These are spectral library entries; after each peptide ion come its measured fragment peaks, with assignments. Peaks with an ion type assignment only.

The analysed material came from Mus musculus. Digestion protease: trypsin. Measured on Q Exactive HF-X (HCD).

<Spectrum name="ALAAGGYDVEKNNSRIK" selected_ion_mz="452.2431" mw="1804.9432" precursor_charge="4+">
<mzs>129.102 130.086 136.076 143.081 147.113 157.133 185.128 256.166 393.140 430.258 486.267 493.923 494.781 544.314 593.315 601.828 617.374 683.359 703.354 711.869 731.412 731.872 740.380 775.898 859.513 988.551</mzs>
<intensities>19 6 37 42 7 100 40 8 11 5 10 7 11 18 7 31 8 15 6 22 23 18 97 26 12 17</intensities>
<ion>"y1-H2O+" "y1-NH3+" "imm(Y)" "internal-AA" "y1+" "a2+" "b2+" "b3+" "internal-GGYD" "y7++" "y8-NH3++" "y13+++" "y8++" "y9++" "y10-NH3++" "y10++" "y5+" "y11++" "y12-NH3++" "y12++" "y6+" "y13-NH3++" "y13++" "y14++" "y7+" "y8+"</ion>
</Spectrum>
Probability: 0.99